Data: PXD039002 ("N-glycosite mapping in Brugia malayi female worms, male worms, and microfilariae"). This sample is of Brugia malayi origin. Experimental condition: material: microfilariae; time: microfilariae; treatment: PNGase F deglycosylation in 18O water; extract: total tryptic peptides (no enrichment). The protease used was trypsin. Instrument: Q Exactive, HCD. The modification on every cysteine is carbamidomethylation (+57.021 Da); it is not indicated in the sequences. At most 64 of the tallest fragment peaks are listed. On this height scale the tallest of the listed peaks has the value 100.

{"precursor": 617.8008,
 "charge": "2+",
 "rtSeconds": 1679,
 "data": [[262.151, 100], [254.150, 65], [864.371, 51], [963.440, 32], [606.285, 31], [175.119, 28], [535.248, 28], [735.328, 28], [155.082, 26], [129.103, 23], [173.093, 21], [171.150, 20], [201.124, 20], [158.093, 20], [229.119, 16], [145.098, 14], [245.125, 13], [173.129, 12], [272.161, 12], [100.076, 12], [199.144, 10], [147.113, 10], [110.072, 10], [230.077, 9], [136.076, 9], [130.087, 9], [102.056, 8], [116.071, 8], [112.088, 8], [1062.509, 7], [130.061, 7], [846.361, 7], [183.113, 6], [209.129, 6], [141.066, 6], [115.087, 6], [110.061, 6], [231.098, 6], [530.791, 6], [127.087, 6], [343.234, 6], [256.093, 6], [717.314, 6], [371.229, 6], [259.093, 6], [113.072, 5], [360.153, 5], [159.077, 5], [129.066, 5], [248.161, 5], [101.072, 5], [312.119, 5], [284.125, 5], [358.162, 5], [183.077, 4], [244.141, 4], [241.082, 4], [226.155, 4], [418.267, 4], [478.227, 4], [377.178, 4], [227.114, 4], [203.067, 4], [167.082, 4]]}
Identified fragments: y2 = 262.15; b3-H2O = 254.15; y8 = 864.37; y9 = 963.44; y6 = 606.29; y1 = 175.12; y5 = 535.25; y7 = 735.33; b2-H2O = 155.08; b2 = 173.09; int(VV-CO) = 171.15; int(TV) = 201.12; y1-NH3 = 158.09; int(VE) = 229.12; a2 = 145.10; y2-NH3 = 245.13; int(TV-CO) = 173.13; b3 = 272.16; int(VV) = 199.14; E immonium = 102.06; R-NH3 immonium = 112.09; y10 = 1062.51; y8-H2O = 846.36; int(TV-H2O) = 183.11; int(GT-H2O) = 141.07; int(EE-CO) = 231.10; a4 = 343.23; y7-H2O = 717.31; b4 = 371.23; int(EE) = 259.09; y3-NH3 = 360.15; int(GT) = 159.08; int(AG) = 129.07; int(AG-CO) = 101.07; int(VEE) = 358.16; y2-H2O = 244.14; int(EE-H2O) = 241.08; y4 = 478.23; y3 = 377.18; int(DS) = 203.07
Plausible peptides:
  ATVVEEAGTDSR, 99%
Mods: none; Chemical formula: C49H83N15O22; Monoisotopic mass: 1233.5837 Da; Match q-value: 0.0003; Protein: Arrestin domain containing protein (bma-arrd-25, A0A0J9XZ19); Measured neutral mass: 1233.587 Da; Order taken from the database: A1-T2